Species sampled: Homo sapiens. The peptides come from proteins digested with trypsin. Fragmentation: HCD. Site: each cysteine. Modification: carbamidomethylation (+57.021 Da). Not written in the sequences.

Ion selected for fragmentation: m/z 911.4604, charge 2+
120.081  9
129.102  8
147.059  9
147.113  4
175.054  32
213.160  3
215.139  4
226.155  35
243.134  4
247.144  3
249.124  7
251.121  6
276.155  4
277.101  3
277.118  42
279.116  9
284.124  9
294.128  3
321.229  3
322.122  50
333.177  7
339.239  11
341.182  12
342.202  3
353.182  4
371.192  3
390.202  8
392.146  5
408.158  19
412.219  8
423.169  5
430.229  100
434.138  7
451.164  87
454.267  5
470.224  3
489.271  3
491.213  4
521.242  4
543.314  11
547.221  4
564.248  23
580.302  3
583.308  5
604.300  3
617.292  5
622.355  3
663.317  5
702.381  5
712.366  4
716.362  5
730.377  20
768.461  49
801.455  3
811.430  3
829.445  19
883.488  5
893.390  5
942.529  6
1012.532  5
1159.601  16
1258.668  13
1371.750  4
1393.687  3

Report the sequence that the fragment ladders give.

Neutral mass 1820.906 Da (precursor m/z 911.4604, 2+).

y series, read from the C-terminus, starting from water plus a proton (19.018):
y1 147.113: +128.095 = K
y2 276.155: +129.042 = E
y3 333.177: +57.022 = G
y4 430.229: +97.052 = P
y5 543.314: +113.085 = L/I
y7 768.461: +225.147 = possibly K + P
y8 883.488: +115.027 = D
y9 1012.532: +129.044 = E
y10 1159.601: +147.069 = F
y11 1258.668: +99.067 = V
y12 1371.750: +113.082 = L/I
Mass difference, last y ion to MH+: 450.16 = an open gap

Beginning at a proton (1.007), read the b ions from the N-terminus:
b(n) 175.054: +174.047 = possibly S + S
b(n) 322.122: +147.068 = F
b(n) 451.164: +129.042 = E
b(n) 564.248: +113.084 = L/I
b(n) 663.317: +99.069 = V

Combined: (174.047 Da)FELVFED(225.147 Da)LPGEK. These steps give only the mass of each gap. Read L as L or I.

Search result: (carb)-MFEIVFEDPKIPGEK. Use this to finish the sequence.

The gap of 174.047 is (carb)-M, calculated 174.046.
The gap of 225.147 is PK, calculated 225.148.
The peptide's calculated mass is 1820.902 Da.

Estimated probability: 0.99
Peak identities:
- y(4), 430.229
- b(3), 451.164
- b(2), 322.122
- y(7), 768.461
- int(FE), 277.118
- int(PK), 226.155
- b(1), 175.054
- b(4), 564.248
- y(10), 1159.601
- y(11), 1258.668
- int(DPK), 341.182
- int(PKI), 339.239
- y(5), 543.314
- imm F, 120.081
- a(1), 147.059
- int(PGE), 284.124
- y(1)-18, 129.102
- int(FEI), 390.202
- y(4)-18, 412.219
- int(FE-28), 249.124
- y(3), 333.177
- int(DPKI), 454.267
- b(5), 663.317
- y(9), 1012.532
- y(8), 883.488
- a(3), 423.169
- int(FED), 392.146
- y(1), 147.113
- int(VFED), 491.213
- int(EI), 243.134
- y(12), 1371.750
- y(2), 276.155
- int(EI-28), 215.139
- int(PKIPGE), 622.355
- int(VF), 247.144
- a(2), 294.128
- y(10)(2+), 580.302
- int(IV), 213.160
- int(EDPK), 470.224
- int(FEIV), 489.271
- int(EIV), 342.202